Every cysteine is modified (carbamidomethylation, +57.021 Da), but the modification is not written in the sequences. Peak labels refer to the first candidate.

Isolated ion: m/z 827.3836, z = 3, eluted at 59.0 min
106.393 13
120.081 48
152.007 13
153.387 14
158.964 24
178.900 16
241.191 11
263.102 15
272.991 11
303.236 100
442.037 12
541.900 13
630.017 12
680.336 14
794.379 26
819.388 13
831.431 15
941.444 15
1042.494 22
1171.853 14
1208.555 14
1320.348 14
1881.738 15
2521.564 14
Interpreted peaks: 120.081 (Imm-F), 794.379 (y7), 1042.494 (y9), 831.431 (b8), 941.444 (y8), 680.336 (y6), 1208.555 (b11)
ID: KAQLGEGFDFDTETFNSDGVFR, 0.90
Mods: none
Theoretical neutral mass: 2479.1292 Da
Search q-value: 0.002
Source protein: Photosystem II CP47 reaction center protein (psbB, P05429)
Residues: 423-444
Organism: Synechocystis sp.
Observed mass: 2479.129 Da
Residues whose order the peaks leave open: K1-F8, D9-D11, T12-E13, S17-R22

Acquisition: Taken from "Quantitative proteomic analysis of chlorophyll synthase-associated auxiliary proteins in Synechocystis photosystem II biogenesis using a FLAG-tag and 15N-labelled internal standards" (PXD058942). The sample was obtained from Synechocystis sp. PCC 6803. The peptides come from proteins digested with trypsin. The mass spectrometer was Q Exactive HF.